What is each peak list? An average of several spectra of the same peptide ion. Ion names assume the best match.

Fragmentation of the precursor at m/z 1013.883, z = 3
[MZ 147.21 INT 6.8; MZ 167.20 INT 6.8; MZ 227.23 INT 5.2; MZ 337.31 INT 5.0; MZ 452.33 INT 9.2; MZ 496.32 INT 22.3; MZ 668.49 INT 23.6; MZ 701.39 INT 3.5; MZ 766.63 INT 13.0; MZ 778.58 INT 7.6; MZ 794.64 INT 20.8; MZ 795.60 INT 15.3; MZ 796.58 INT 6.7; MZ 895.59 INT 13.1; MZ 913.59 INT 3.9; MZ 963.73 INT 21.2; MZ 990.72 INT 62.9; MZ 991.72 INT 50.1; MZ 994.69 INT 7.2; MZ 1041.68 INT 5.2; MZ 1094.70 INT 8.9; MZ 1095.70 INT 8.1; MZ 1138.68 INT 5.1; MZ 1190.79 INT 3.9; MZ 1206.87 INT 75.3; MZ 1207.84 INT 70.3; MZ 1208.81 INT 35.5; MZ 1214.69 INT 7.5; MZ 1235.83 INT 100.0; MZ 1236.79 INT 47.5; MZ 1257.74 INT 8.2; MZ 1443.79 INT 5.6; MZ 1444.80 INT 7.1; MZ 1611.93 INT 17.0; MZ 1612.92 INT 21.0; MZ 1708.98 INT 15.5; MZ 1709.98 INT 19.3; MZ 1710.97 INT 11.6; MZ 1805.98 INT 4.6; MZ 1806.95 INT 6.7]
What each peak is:
990.72,b9
991.72,b9 13C
668.49,y5
496.32,y3
1612.92,y14 13C
794.64,b7
1709.98,y15 13C
1611.93,y14
1708.98,y15
766.63,a7
1094.70,y9
1257.74,y10
147.21,y1
1443.79,y12
1805.98,y16
Interpretation: VLSRPQIPVPFPPPAADYTVLIGDWYK, probability 90%
Mods: none; Chemical formula: C147H219N33O37; Calculated mass: 3038.6270 Da; Intensity explained: 38%

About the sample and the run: This one is from Zea mays. Fragmentation used: HCD. Low-resolution MS/MS; allow 0.5 m/z on fragment masses.